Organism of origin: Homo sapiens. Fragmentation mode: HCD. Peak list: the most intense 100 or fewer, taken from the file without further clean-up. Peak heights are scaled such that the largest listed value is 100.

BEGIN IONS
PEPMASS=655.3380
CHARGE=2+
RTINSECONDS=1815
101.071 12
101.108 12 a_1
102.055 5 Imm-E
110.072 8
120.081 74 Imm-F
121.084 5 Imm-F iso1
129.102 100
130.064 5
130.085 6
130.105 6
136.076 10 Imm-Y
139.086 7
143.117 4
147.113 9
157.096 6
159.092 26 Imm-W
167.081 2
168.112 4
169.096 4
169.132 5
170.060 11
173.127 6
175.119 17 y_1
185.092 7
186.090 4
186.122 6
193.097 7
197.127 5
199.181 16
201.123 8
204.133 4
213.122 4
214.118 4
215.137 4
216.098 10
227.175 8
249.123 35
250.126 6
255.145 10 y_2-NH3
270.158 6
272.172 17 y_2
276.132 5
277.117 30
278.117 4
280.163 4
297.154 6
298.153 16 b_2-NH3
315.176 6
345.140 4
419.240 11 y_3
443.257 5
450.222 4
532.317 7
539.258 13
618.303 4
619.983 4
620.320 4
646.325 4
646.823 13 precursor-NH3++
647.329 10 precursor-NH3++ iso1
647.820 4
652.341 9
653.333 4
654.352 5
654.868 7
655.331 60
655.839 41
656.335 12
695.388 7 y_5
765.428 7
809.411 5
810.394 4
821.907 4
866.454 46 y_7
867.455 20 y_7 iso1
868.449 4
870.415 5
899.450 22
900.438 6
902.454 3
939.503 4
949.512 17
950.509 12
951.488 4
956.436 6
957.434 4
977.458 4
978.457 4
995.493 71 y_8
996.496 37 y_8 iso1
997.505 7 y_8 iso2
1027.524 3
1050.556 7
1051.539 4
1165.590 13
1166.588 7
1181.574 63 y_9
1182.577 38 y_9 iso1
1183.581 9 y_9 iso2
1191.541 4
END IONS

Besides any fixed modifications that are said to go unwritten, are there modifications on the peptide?
None to report.

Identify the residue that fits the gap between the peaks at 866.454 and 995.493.
Gap: 129.039 | Match: glutamate (E) | Residue mass: 129.043

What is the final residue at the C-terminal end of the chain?
R = arginine.

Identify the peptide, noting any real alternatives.
KWEGNYLFPR
Estimated probability: 99%